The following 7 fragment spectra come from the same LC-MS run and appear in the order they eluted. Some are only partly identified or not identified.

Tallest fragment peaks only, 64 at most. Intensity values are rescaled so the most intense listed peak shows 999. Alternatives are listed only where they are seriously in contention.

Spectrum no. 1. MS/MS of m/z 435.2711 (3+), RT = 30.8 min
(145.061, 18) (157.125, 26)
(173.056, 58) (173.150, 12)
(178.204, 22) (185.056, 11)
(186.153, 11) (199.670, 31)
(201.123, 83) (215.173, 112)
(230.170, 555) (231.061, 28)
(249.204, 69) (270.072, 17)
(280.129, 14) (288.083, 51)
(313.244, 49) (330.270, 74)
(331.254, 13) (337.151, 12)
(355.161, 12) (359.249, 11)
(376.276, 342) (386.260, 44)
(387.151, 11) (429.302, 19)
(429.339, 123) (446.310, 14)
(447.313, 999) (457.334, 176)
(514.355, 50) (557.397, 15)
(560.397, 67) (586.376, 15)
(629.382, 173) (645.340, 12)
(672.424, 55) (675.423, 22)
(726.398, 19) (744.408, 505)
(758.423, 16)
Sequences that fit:
- K(tmt)VGDDIAK(tmt): 0.90
Ions assigned: 376.276 is y1, 447.313 is y2, 560.397 is y3, 675.423 is y4, 457.334 is b2, 514.355 is b3, 629.382 is b4, 744.408 is b5, 359.249 is y1-NH3, 429.302 is y2-H2O, 726.398 is b5-H2O, 330.270 is a1, 429.339 is a2, 145.061 is GD-CO internal, 173.056 is GD internal, 231.061 is DD internal, 288.083 is GDD internal, 387.151 is VGDD internal, 230.170 is whole tag

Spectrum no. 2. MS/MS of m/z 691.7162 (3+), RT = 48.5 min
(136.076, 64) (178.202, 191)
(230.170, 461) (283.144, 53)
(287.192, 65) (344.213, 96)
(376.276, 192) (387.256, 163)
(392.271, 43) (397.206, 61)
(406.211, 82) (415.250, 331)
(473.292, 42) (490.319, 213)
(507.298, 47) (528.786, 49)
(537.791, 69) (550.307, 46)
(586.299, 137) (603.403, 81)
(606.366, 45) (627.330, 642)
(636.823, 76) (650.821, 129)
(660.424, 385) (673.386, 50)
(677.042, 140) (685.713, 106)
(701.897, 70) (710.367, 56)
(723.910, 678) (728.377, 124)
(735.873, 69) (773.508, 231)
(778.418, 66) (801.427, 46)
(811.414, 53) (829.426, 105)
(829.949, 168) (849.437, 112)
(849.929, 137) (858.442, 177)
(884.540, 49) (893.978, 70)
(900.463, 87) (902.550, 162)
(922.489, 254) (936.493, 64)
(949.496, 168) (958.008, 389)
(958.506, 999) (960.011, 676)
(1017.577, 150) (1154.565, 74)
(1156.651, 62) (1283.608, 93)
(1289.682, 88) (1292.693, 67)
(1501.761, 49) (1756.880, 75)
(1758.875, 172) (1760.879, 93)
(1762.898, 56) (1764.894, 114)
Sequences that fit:
- (tmt)-GGAPDTTARDELGLNK(tmt): 0.99
Ions assigned: 376.276 is y1, 490.319 is y2, 603.403 is y3, 660.424 is y4, 773.508 is y5, 387.256 is y5^2+, 902.550 is y6, 1017.577 is y7, 673.386 is y10^2+, 723.910 is y11^2+, 829.949 is y13^2+, 893.978 is y15^2+, 287.192 is b1, 344.213 is b2, 415.250 is b3, 627.330 is b5, 728.377 is b6, 829.426 is b7, 900.463 is b8, 528.786 is b9^2+, 586.299 is b10^2+, 650.821 is b11^2+, 735.873 is b13^2+, 849.437 is b15^2+, 473.292 is y2-NH3, 884.540 is y6-H2O, 1156.651 is y8-NH3, 710.367 is b6-H2O, 811.414 is b7-H2O, 1154.565 is b10-NH3, 1283.608 is b11-NH3, 801.427 is a7, 685.713 is prec-H2O^3+, 230.170 is whole tag

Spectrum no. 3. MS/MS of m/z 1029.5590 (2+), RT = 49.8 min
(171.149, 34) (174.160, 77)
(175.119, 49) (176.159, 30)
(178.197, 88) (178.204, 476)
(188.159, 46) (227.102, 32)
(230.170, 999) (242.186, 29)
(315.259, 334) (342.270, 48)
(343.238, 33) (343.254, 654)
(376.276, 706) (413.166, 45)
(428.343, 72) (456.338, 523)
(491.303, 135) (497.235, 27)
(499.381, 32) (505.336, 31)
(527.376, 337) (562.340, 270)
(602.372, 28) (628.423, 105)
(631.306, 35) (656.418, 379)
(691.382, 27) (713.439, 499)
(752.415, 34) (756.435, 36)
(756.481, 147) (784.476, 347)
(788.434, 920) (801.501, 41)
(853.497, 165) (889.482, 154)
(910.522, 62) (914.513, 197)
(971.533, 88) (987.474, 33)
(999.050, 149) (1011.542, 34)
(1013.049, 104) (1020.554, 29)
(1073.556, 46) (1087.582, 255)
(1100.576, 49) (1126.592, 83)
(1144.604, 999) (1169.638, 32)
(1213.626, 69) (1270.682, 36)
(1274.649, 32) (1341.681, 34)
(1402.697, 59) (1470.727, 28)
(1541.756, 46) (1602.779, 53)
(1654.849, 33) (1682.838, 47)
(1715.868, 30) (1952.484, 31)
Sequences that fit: no reliable match

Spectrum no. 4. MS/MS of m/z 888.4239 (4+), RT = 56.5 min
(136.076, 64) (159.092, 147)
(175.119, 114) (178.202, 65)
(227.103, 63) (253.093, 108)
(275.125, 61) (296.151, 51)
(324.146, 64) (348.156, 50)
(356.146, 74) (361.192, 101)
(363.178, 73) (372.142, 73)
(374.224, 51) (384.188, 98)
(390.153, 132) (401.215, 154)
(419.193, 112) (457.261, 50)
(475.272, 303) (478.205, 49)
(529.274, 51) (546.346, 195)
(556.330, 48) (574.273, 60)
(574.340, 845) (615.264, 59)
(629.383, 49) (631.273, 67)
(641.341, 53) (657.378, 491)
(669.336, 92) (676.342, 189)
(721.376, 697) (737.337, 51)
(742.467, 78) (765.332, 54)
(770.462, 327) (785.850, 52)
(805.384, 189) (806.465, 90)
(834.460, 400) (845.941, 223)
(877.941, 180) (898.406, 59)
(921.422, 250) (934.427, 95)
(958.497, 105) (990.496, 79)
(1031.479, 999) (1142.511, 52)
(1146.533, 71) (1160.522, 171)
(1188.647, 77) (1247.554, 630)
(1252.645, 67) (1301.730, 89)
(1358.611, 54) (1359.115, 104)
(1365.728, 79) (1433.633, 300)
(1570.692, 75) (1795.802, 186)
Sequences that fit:
- (tmt)-GSTVM(ox)IPSYALHHDPQHWSEPEEFQPER selected as M+1: 0.99
Ions assigned: 175.119 is y1, 401.215 is y3, 529.274 is y4, 676.342 is y5, 805.384 is y6, 934.427 is y7, 1031.479 is y8, 1160.522 is y9, 1247.554 is y10, 1433.633 is y11, 1570.692 is y12, 785.850 is y12^2+, 1795.802 is y14, 898.406 is y14^2+, 1358.611 is y22^2+, 374.224 is b2, 475.272 is b3, 574.340 is b4, 721.376 is b5, 834.460 is b6, 1252.645 is b10, 1365.728 is b11, 877.941 is b14^2+, 990.496 is b16^2+, 384.188 is y3-NH3, 1142.511 is y9-H2O, 457.261 is b3-H2O, 556.330 is b4-H2O, 657.378 is b5-CH4SO, 770.462 is b6-CH4SO, 1188.647 is b10-CH4SO, 1301.730 is b11-CH4SO, 546.346 is a4, 806.465 is a6, 227.103 is EP internal, 253.093 is HD internal, 275.125 is HH internal, 296.151 is HW-CO internal, 324.146 is HW internal, 348.156 is TVM(ox) internal, 356.146 is EPE internal, 363.178 is PQH internal, 390.153 is HHD internal, 419.193 is PSYA internal, 478.205 is HDPQ internal, 631.273 is PEEFQ internal, 669.336 is PSYALH internal, 765.332 is PQHWSE internal, 136.076 is imm(Y), 159.092 is imm(W), 1359.115 is y22^2+ isotope

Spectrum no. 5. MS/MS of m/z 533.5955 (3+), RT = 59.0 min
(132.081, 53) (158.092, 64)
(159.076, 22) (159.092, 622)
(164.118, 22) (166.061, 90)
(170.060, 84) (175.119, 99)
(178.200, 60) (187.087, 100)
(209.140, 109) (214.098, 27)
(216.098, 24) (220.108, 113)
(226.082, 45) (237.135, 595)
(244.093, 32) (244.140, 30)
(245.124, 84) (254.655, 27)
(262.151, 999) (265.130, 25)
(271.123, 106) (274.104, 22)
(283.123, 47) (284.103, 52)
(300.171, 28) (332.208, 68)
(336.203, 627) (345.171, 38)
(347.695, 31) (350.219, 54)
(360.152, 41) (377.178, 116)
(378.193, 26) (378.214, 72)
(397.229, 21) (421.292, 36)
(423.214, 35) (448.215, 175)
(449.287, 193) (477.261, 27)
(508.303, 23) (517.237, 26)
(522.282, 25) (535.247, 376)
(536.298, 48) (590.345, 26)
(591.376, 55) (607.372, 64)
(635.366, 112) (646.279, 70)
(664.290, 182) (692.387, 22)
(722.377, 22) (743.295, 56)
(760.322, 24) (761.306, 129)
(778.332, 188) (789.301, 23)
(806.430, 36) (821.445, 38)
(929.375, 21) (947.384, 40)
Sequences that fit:
- VHVLWWNESADSR: 0.99
Ions assigned: 175.119 is y1, 262.151 is y2, 377.178 is y3, 448.215 is y4, 535.247 is y5, 664.290 is y6, 778.332 is y7, 237.135 is b2, 336.203 is b3, 449.287 is b4, 635.366 is b5, 821.445 is b6, 158.092 is y1-NH3, 244.140 is y2-H2O, 245.124 is y2-NH3, 360.152 is y3-NH3, 216.098 is y4-NH3^2+, 517.237 is y5-H2O, 646.279 is y6-H2O, 760.322 is y7-H2O, 761.306 is y7-NH3, 947.384 is y8-NH3, 209.140 is a2, 421.292 is a4, 607.372 is a5, 159.076 is SA internal, 226.082 is NE-H2O internal, 244.093 is NE internal, 274.104 is SAD internal, 300.171 is LW internal, 350.219 is HVL internal, 536.298 is HVLW internal, 159.092 is imm(W)

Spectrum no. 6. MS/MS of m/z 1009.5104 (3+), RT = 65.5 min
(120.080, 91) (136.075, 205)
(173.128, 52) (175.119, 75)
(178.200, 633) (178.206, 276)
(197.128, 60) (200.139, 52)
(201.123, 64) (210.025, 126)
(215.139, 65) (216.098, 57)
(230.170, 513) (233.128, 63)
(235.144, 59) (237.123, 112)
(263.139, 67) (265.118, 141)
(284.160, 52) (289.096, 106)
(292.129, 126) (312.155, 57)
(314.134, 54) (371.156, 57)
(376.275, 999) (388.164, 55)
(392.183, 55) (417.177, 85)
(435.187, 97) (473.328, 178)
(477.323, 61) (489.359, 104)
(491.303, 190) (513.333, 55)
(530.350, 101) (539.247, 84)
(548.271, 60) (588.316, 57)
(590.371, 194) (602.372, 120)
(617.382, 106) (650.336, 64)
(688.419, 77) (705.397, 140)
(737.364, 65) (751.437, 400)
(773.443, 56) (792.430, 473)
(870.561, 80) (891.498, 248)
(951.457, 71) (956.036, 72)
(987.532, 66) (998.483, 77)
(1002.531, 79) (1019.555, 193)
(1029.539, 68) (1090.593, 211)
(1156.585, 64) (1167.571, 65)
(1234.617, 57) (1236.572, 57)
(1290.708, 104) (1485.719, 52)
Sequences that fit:
- TYSTINPTDGSVIC(cam)QVSLAQVSDVDK(tmt): 0.90
Ions assigned: 376.275 is y1, 491.303 is y2, 590.371 is y3, 705.397 is y4, 792.430 is y5, 891.498 is y6, 1019.555 is y7, 1090.593 is y8, 1290.708 is y10, 265.118 is b2, 1236.572 is b12, 1002.531 is y7-NH3, 435.187 is b4-H2O, 548.271 is b5-H2O, 237.123 is a2, 173.128 is SL-CO internal, 197.128 is TI-H2O internal, 201.123 is SL internal, 215.139 is TI internal, 289.096 is C(cam)Q internal, 314.134 is PTD internal, 371.156 is PTDG internal, 388.164 is C(cam)QV internal, 136.075 is imm(Y), 230.170 is whole tag

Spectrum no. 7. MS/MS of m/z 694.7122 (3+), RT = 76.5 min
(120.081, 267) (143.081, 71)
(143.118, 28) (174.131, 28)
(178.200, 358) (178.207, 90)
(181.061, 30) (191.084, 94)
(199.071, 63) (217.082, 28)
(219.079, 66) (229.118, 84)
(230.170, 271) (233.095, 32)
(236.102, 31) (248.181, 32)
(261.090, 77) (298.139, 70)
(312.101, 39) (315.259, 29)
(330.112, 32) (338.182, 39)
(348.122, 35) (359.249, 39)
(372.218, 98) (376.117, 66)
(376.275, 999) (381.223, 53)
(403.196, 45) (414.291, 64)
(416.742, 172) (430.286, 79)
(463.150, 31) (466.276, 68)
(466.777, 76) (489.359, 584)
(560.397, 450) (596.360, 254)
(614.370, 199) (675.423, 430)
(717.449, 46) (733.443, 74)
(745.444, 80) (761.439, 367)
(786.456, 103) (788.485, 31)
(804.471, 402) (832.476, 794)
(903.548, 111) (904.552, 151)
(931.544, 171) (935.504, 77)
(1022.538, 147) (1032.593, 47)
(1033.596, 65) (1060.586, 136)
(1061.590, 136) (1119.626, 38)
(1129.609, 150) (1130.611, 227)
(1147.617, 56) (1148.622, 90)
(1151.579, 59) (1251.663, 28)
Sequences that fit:
- (tmt)-IAP(ox)SFAVESMEDALK(tmt): 0.70
Ions assigned: 376.275 is y1, 489.359 is y2, 560.397 is y3, 675.423 is y4, 804.471 is y5, 935.504 is y6, 1022.538 is y7, 1151.579 is y8, 414.291 is b2, 614.370 is b4, 761.439 is b5, 832.476 is b6, 931.544 is b7, 1060.586 is b8, 1147.617 is b9, 359.249 is y1-NH3, 786.456 is y5-H2O, 596.360 is b4-H2O, 1129.609 is b9-H2O, 315.259 is a1, 733.443 is a5, 903.548 is a7, 1032.593 is a8, 1119.626 is a9, 191.084 is SM-CO internal, 199.071 is ES-H2O internal, 217.082 is ES internal, 219.079 is SM internal, 229.118 is VE internal, 233.095 is ME-CO internal, 261.090 is ME internal, 330.112 is ESM-H2O internal, 348.122 is ESM internal, 376.117 is MED internal, 463.150 is SMED internal, 120.081 is imm(F), 230.170 is whole tag, 1061.590 is b8 isotope

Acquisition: In terms of species, the sample is from Mus musculus. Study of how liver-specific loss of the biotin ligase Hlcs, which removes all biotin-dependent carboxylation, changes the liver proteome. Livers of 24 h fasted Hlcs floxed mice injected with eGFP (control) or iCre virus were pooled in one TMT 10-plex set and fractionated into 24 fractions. The sample: run type: fraction series; material: liver; genotype: Hlcs floxed; time: 24 h fasted; tmt mix: eGFP-injected control and iCre-injected Hlcs liver knockout; fraction: 15. Protease used: trypsin. The mass spectrometer used was Orbitrap Fusion Lumos, with HCD as the fragmentation method.